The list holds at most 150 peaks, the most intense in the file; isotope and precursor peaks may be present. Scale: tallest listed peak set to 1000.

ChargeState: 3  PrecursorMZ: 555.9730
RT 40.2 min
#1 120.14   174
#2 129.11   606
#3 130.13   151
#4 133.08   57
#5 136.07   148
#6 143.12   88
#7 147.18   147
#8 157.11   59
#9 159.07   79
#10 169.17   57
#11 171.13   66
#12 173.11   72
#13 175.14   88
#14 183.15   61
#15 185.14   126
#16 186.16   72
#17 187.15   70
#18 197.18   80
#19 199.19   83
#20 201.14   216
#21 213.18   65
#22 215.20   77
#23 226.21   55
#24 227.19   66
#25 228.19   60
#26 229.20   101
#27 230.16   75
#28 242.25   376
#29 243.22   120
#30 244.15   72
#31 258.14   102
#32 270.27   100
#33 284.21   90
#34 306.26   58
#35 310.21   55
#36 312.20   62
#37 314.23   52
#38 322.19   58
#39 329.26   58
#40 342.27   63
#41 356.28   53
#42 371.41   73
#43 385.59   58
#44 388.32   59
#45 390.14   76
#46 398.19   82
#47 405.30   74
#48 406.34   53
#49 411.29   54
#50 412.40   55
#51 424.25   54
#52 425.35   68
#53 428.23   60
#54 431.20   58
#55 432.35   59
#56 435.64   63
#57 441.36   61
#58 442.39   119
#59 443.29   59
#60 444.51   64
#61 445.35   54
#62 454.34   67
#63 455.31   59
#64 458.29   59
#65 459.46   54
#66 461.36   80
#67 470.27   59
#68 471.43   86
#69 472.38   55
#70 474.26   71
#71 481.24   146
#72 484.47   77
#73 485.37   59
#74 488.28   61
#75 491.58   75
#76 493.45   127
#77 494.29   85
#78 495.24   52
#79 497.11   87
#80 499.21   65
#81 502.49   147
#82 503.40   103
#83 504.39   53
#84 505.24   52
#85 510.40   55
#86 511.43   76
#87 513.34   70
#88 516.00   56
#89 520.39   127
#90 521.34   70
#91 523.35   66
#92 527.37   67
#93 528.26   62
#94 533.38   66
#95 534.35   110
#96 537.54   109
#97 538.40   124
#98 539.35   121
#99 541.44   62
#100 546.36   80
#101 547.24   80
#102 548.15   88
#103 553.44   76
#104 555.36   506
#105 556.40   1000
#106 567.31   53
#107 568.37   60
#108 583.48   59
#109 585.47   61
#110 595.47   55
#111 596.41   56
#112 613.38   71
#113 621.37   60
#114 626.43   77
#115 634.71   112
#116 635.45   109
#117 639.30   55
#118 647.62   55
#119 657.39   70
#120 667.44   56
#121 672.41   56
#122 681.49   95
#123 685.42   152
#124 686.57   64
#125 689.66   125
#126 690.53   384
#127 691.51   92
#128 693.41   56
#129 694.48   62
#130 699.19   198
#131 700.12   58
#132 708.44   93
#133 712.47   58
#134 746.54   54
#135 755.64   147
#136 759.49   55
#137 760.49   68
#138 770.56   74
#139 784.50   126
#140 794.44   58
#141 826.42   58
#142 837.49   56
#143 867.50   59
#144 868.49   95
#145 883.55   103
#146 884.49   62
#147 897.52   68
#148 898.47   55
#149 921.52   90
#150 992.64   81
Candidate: (cam)-VIQYLAHVSGGLSHK, 0.80
Precursor neutral mass: 1664.897 Da
Fragment assignments:
a1 or y1-H2O: 129.11
imm. Y: 136.07
y1: 147.18
b1: 157.11
a2: 242.25
b2: 270.27
y2: 284.21
y9 2+: 461.36
y4: 484.47
b8 2+: 491.58
y5: 541.44
y11 2+: 553.44
y7: 685.42
y7 13C: 686.57
y13 2+: 699.19
y14 2+: 755.64
y8: 784.50
y9: 921.52
y10: 992.64

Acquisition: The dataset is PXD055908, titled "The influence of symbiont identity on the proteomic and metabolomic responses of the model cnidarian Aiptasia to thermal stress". Material from Exaiptasia diaphana was analysed. Experimental condition: material: host tissue fraction (symbionts removed). Enzyme used for proteolysis: trypsin. Spectra were acquired by HCD fragmentation; the instrument was Orbitrap Fusion Lumos. MS2 resolution: low (0.5 m/z tolerance).